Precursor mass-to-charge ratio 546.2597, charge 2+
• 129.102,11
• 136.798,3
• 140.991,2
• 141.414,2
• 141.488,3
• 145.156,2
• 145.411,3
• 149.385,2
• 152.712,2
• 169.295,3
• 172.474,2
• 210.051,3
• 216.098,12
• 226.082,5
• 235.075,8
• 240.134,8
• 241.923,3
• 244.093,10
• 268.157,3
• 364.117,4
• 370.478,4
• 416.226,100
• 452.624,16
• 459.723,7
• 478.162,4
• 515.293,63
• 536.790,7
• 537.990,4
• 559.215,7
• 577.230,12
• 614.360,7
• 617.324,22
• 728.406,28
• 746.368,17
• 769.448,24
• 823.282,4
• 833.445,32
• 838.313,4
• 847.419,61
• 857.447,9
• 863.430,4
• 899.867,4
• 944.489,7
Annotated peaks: y4 416.226, y5 515.293, y6 614.360, y7 728.406, y8 857.447, b2 235.075, b3 364.117, b4 478.162, b5 577.230, b5-H2O 559.215, int(EN-CO) 216.098, int(EN-H2O) 226.082, int(EN) 244.093
Putative IDs:
1) M[Oxidation]SENVVPSGR	firm
Chemical formula: C43H74N14O17S
Calculated monoisotopic mass: 1090.5077 Da
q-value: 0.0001
Neutral mass: 1090.505 Da

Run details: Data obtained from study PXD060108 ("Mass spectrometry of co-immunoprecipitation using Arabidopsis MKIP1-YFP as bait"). The sample originates from Arabidopsis thaliana. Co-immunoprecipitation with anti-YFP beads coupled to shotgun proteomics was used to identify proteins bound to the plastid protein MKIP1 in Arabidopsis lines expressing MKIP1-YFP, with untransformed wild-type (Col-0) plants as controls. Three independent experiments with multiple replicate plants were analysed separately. Sample details: strain: Col-0; extract: anti-YFP co-immunoprecipitate. Proteins were digested with trypsin. MS used: Q Exactive. The peak lists were processed by MaxQuant, which moves fragments of known charge to their 1+ m/z.